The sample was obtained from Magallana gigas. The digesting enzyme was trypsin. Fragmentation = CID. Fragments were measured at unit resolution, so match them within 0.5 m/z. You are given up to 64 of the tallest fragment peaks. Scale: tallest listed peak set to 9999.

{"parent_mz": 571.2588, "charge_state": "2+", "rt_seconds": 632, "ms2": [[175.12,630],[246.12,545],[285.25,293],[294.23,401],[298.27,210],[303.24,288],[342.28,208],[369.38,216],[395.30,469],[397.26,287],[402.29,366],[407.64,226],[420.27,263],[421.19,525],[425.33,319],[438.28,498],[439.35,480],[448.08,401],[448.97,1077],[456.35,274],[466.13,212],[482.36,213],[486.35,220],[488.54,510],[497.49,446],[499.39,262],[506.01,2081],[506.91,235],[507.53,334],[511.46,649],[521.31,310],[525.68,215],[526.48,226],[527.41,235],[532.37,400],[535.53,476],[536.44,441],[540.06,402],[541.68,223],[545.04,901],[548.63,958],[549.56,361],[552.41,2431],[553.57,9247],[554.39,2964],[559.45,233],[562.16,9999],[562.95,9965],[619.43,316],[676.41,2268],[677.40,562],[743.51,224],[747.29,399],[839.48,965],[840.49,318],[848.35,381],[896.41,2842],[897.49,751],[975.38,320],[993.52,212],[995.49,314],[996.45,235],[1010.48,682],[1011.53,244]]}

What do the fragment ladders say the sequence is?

Precursor record: m/z 571.2588 | charge 2+ | neutral mass 1140.503 Da.

y series read C-terminus first; origin at water plus a proton (19.018):
y2 294.23: +275.21 = tentatively F + K/Q, or K/Q + M(+15.99), order unknown
y3 395.30: +101.07 = T
y4 532.37: +137.07 = H
y5 619.43: +87.06 = S
y6 676.41: +56.98 = G
y7 839.48: +163.07 = Y
y8 896.41: +56.93 = G
y9 1010.48: +114.07 = N
From the final y ion to the full peptide (MH+): 131.03 = M

b-ion ladder, read starting at the N-terminus, from a single proton (1.007):
b2 246.12: +245.11 = tentatively M + N, order unknown
b3 303.24: +57.12 = G
b4 466.13: +162.89 = Y
b? 747.29: +281.16 = an open gap
b? 848.35: +101.06 = T
b? 995.49: +147.14 = F
From the final b ion to the whole peptide (MH+ minus water): 128.01 = K/Q

The peptide assignment is MNGYGSHTFK, for which the calculated mass is 1140.502 Da. Note that the steps do not separate K from Q.

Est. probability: 99%
Peak identities: 246.12: b2 | 294.23: y2 | 303.24: b3 | 395.30: y3 | 420.27: y7++ | 438.28: a4 | 448.97: y8++ | 466.13: b4 | 506.01: y9++ | 532.37: y4 | 562.16: parent-H2O++ | 619.43: y5 | 676.41: y6 | 677.40: y6 M+1 | 747.29: b7 | 839.48: y7 | 840.49: y7 M+1 | 848.35: b8 | 896.41: y8 | 897.49: y8 M+1 | 993.52: y9-NH3 | 995.49: b9 | 996.45: b9 M+1 | 1010.48: y9 | 1011.53: y9 M+1